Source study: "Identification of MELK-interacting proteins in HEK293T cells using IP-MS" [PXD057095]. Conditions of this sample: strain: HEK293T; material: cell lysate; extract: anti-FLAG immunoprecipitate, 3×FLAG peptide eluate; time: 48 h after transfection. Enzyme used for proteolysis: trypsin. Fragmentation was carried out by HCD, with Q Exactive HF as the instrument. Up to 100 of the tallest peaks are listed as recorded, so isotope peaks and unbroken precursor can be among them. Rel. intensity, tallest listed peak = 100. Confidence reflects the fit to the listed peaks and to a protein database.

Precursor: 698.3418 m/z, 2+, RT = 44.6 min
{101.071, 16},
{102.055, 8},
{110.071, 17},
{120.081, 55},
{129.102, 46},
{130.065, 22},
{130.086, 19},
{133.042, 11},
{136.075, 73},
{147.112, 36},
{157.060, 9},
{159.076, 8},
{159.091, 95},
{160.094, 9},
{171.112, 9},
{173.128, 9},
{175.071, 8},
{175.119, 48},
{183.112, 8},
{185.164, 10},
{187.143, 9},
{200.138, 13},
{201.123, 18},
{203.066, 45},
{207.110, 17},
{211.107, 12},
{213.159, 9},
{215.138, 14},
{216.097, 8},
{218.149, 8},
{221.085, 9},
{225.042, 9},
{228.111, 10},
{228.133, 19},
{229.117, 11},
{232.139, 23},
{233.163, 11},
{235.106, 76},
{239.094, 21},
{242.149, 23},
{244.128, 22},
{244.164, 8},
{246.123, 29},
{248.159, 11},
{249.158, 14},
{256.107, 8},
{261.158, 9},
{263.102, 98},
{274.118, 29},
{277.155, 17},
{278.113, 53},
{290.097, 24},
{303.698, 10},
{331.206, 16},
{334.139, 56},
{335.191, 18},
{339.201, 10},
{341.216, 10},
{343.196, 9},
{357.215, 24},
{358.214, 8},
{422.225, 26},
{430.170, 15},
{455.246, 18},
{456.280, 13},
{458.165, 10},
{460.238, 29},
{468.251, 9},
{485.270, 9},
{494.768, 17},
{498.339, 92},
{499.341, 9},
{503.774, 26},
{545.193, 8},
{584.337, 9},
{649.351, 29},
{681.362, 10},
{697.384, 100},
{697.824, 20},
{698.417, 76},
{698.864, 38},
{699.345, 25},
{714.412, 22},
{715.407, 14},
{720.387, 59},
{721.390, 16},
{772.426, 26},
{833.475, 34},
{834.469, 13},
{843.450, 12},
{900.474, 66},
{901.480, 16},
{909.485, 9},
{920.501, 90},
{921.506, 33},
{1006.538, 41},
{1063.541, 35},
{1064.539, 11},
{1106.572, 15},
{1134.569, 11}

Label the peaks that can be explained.
- 147.112: y1 +K
- 248.159: y2 +T
- 335.191: y3 +S
- 422.225: y4 +S
- 649.351: y6 +NL
- 720.387: y7 +A
- 833.475: y8 +L
- 920.501: y9 +S
- 1106.572: y10 +W
- 203.066: b2 +SD
- 290.097: b3 +S
- 129.102: y1-H2O
- 130.086: y1-NH3
- 458.165: b4-H2O
- 545.193: b5-H2O
- 175.071: a2
- 159.091: imm(W)
- 160.094: imm(W) M+1
- 721.390: y7 M+1
- 921.506: y9 M+1

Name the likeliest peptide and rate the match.
SDSWSLANLSSTK (prob. 0.99)

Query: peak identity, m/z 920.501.
Identity of m/z 920.501: y9 - the last 9 residues (SLANLSSTK), charge 1+.

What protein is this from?
Rabankyrin-5 (ANKFY1, Q9P2R3), residues 90 to 102.